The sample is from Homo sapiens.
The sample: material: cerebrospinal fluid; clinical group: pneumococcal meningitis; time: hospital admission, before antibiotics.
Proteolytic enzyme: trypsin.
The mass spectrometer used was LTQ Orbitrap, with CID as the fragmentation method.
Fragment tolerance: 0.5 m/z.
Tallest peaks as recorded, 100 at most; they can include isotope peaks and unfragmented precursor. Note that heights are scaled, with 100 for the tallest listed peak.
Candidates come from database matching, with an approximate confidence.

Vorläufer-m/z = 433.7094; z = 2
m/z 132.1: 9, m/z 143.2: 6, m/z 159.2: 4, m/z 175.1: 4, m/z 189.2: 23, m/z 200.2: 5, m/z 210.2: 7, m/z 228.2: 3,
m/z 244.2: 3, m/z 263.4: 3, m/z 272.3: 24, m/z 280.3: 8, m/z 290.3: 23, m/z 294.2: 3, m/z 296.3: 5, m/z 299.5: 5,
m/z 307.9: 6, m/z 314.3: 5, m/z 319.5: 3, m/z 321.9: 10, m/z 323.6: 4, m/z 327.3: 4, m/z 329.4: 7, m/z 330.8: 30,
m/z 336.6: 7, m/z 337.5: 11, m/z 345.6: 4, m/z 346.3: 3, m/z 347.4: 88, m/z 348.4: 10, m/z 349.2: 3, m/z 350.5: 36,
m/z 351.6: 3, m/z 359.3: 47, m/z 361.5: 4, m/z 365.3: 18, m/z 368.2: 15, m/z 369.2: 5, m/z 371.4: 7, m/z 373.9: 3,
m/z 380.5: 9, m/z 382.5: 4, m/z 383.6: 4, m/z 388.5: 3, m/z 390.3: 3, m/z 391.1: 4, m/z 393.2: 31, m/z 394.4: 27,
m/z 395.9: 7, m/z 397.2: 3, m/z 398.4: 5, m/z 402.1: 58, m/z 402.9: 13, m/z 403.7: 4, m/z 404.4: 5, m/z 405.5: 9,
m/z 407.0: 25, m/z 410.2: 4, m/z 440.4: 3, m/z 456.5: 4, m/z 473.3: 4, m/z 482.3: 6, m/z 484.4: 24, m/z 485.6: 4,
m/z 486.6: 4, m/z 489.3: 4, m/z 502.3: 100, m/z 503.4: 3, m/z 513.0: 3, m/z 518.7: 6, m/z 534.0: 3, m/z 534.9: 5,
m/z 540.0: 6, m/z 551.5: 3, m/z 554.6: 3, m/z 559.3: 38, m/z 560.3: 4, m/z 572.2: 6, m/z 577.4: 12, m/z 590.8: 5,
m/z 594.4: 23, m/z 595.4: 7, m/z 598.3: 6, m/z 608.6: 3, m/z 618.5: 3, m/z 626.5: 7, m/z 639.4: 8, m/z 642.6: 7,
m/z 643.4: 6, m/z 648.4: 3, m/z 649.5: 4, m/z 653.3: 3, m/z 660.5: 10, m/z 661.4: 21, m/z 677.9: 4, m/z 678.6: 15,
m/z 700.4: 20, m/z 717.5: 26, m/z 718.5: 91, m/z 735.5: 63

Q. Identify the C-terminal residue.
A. L/I, that is, leucine or isoleucine.

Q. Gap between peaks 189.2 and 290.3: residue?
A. That is a gap of 101.1, so it matches threonine (T) (residue mass 101.0).

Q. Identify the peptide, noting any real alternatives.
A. QVHPDTGI - 0.99

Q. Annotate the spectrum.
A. 132.1 y1, 189.2 y2, 290.3 y3, 502.3 y5, 639.4 y6, 228.2 b2, 365.3 b3, 577.4 b5, 735.5 b7, 272.3 y3-18, 484.4 y5-18, 210.2 b2-18, 347.4 b3-18, 559.3 b5-18, 660.5 b6-18, 661.4 b6-17, 717.5 b7-18, 718.5 b7-17, 503.4 y5 M+1

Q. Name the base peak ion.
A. The peak at m/z 502.3 belongs to y5, i.e. the last 5 residues (PDTGI), charge 1+.